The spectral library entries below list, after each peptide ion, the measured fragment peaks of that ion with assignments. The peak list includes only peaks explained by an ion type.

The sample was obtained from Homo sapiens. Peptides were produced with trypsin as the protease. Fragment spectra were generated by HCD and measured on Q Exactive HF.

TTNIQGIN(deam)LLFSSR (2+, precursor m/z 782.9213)
120.081 / 23 <imm(F)>, 171.113 / 4 <GI internal>, 175.106 / 7 <a2+>, 175.122 / 15 <y1+>, 185.092 / 19 <b2-H2O+>, 200.139 / 41 <NI-CO internal>, 203.103 / 27 <b2+>, 216.098 / 9 <TN internal>
228.135 / 15 <NI internal>, 242.149 / 4 <IQ internal>, 262.151 / 10 <y2+>, 299.136 / 34 <b3-H2O+>, 299.171 / 6 <IQG internal>, 317.146 / 50 <b3+>, 349.184 / 18 <y3+>, 356.194 / 7 <NIQ internal>
402.234 / 20 <a4+>, 412.220 / 4 <b4-H2O+>, 430.230 / 20 <b4+>, 479.225 / 4 <y4-NH3+>, 496.251 / 22 <y4+>, 541.261 / 4 <b5-NH3+>, 559.301 / 8 <y10-H2O++>, 609.335 / 24 <y5+>
615.309 / 6 <b6+>, 722.421 / 93 <y6+>, 820.420 / 4 <y7-NH3+>, 837.448 / 100 <y7+>, 950.527 / 19 <y8+>, 1007.553 / 99 <y9+>, 1117.608 / 16 <y10-H2O+>, 1118.590 / 43 <y10-NH3+>
1135.611 / 59 <y10+>, 1248.700 / 17 <y11+>, 1362.737 / 7 <y12+>
Posterior probability: 99%

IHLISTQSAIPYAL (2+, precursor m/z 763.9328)
110.071 / 23 <imm(H)>, 136.076 / 37 <imm(Y)>, 203.138 / 21 <y2+>, 251.149 / 36 <b2+>, 332.160 / 100 <PYA internal>, 364.234 / 64 <b3+>, 463.256 / 92 <y4+>, 477.321 / 31 <b4+>
564.349 / 8 <b5+>, 647.371 / 8 <y6+>, 665.393 / 7 <b6+>, 793.452 / 18 <b7+>, 862.467 / 21 <y8+>, 880.480 / 25 <b8+>, 933.521 / 74 <b9-H2O+>, 951.526 / 76 <b9+>
1064.607 / 60 <b10+>
Posterior probability: 99%